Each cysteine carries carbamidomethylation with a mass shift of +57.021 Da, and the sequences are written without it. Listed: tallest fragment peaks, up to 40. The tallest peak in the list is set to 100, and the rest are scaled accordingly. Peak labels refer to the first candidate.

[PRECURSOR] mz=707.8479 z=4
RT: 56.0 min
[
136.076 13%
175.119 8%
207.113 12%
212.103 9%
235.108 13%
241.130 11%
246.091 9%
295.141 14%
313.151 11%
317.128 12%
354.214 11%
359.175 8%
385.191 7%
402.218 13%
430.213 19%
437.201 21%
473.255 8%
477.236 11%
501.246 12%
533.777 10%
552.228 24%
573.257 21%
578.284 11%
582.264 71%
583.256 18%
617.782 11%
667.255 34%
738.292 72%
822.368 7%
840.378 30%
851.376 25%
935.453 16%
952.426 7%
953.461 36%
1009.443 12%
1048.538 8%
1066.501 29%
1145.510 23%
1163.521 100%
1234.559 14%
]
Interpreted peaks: y1 = 175.119, y3 = 437.201, y4 = 552.228, y5 = 667.255, y6 = 738.292, y7 = 851.376, y8 = 952.426, y9 = 1009.443, y11 = 1163.521, y11^2+ = 582.264, y12 = 1234.559, y12^2+ = 617.782, b2 = 235.108, b5 = 578.284, b7 = 840.378, b8 = 953.461, y11-H2O = 1145.510, y11-H2O^2+ = 573.257, b7-H2O = 822.368, b8-H2O = 935.453, b9-H2O = 1048.538, a2 = 207.113, internal PGG = 212.103, internal GGM = 246.091, internal PGGT = 313.151, internal AGGM = 317.128, internal GGML = 359.175, internal TLFD = 477.236, Y immonium = 136.076
Top candidate: YAETLFDILVAGGMLAPGGTLADDMMR
Probability: 0.99
Monoisotopic mass: 2827.3595 Da
Precursor error: +1.1 ppm
Bond coverage: 14 of 26
Species: Homo sapiens
Precursor neutral mass: 2827.362 Da

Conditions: Species sampled: Homo sapiens. Digestion enzyme: trypsin. Peptides were fragmented with HCD.